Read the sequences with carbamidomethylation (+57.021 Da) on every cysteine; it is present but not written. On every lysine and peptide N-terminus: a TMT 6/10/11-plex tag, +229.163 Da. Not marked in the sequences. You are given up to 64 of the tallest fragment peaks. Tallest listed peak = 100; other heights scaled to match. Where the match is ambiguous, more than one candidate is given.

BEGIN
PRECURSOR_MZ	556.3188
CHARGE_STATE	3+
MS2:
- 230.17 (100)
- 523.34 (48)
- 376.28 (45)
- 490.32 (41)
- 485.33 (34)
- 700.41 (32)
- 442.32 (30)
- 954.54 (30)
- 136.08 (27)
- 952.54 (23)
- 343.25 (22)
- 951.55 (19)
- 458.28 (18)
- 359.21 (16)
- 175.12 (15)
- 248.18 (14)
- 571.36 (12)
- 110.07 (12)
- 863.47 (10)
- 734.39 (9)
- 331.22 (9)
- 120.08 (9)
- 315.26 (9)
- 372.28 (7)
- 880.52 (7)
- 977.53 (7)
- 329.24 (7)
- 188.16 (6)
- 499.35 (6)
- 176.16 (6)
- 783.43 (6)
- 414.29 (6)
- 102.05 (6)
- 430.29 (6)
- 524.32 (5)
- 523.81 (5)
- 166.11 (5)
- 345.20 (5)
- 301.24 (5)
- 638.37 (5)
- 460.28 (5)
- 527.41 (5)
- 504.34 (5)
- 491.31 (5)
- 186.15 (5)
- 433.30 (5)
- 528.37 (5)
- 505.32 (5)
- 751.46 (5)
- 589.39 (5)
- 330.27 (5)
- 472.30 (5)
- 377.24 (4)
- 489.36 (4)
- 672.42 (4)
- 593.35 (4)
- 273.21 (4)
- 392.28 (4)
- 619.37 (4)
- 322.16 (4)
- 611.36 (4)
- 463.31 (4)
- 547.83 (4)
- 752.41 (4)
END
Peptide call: EVLEYNTVGGK (very strong)
PTMs: only the fixed ones; Formula: C69[13C]8H125N15[15N]2O23; Calculated mass: 1665.9343 Da; Mass error: +0.1 ppm; Intensity explained: 42%; Bond coverage: 9 of 10; Observed mass: 1665.935 Da
Assigned peaks: 102.05 = imm. E, 136.08 = imm. Y, 230.17 = tag ion, 331.22 = a1, 359.21 = b1, 376.28 = y1, 430.29 = a2, 433.30 = y2, 458.28 = b2, 490.32 = y3, 571.36 = b3, 589.39 = y4, 672.42 = y5-H2O, 700.41 = b4, 863.47 = b5

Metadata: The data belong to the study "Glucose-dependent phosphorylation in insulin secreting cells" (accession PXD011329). The sample was taken from Rattus norvegicus. Sample details: strain: INS-1E; material: cell lysate; medium: Krebs-Ringer bicarbonate HEPES buffer; multiplexed conditions: high glucose 16.7 mM and low glucose 2.5 mM at 5, 30 and 60 min. Protein cleavage by trypsin. The instrument used was LTQ Orbitrap Elite.